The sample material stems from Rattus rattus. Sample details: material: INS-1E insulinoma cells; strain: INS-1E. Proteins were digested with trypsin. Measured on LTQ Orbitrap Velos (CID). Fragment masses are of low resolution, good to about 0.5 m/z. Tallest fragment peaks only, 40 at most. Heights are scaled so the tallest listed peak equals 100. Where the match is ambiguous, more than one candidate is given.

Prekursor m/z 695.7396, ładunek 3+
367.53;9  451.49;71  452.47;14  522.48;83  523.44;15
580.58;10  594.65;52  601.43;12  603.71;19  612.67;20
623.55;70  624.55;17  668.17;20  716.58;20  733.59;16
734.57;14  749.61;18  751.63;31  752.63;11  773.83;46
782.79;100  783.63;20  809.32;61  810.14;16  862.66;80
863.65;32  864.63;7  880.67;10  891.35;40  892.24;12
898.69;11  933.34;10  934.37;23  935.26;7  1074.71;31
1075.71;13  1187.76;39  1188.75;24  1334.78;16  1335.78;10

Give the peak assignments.
| m/z | ion |
|---|---|
| 451.49 | y1 +K(+304.21) |
| 522.48 | y2 +A |
| 623.55 | y3 +T |
| 751.63 | y4 +Q |
| 898.69 | y5 +F |
| 612.67 | y8^2 +PDL |
| 749.61 | b4 |
| 862.66 | b5 +L |
| 1074.71 | b7 +PD |
| 1187.76 | b8 +L |
| 594.65 | b8^2 |
| 1334.78 | b9 +F |
| 668.17 | b9^2 |
| 782.79 | b11^2 +QT |
| 880.67 | y5-H2O |
| 603.71 | y8-H2O^2 |
| 773.83 | b11-H2O^2 |
| 809.32 | b12-H2O^2 |
| 733.59 | y10^2 or y4-H2O |
| 452.47 | y1 iso1 |
| 523.44 | y2 iso1 |
| 624.55 | y3 iso1 |
| 752.63 | y4 iso1 |
| 863.65 | b5 iso1 |
| 1075.71 | b7 iso1 |
| 1188.75 | b8 iso1 |
| 1335.78 | b9 iso1 |

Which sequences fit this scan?
(+304.21)-LTTELPDLFQTAK(+304.21), 99%

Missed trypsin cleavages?
None present.

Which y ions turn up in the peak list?
y1, y2, y3, y4, y5 and y8.

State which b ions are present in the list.
b4, b5, b7, b8, b9 and b11.

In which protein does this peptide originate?
Tight junction protein 2 (Tjp2, A0ABK0LFN1, Rattus norvegicus), residues 795 to 807 (shared; other genes: 2).